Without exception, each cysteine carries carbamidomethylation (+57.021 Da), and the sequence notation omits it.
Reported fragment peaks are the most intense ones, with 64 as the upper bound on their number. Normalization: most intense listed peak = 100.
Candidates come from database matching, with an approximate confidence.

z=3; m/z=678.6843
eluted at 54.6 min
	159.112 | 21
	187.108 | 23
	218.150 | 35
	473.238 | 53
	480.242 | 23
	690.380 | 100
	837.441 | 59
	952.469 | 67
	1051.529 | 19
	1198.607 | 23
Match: VSIDVHNAFVDFPIFDAK
Confidence: 90%
Elemental formula: C96H140N22O27
Calculated monoisotopic mass: 2033.0258 Da
Cleavages seen: 8 of 17
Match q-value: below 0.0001
Source protein: Polysaccharide/polyol phosphate ABC transporter ATPase (RAM_01210, A0A9R0NQH4)
Residues: 2-19
Organism: Amycolatopsis mediterranei
Observed mass: 2033.031 Da
Explained peaks: a2 = 159.11, b2 = 187.11, y2 = 218.15, internal DFPI = 473.24, y4 = 480.24, y6 = 690.38, y7 = 837.44, y8 = 952.47, y9 = 1051.53, y10 = 1198.61

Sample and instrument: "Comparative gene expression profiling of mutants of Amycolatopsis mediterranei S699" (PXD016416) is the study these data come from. Derived from Amycolatopsis mediterranei S699. Conditions of this sample: material: cells. Protein digestion was performed with trypsin. The mass spectrometer used for acquisition was Q Exactive.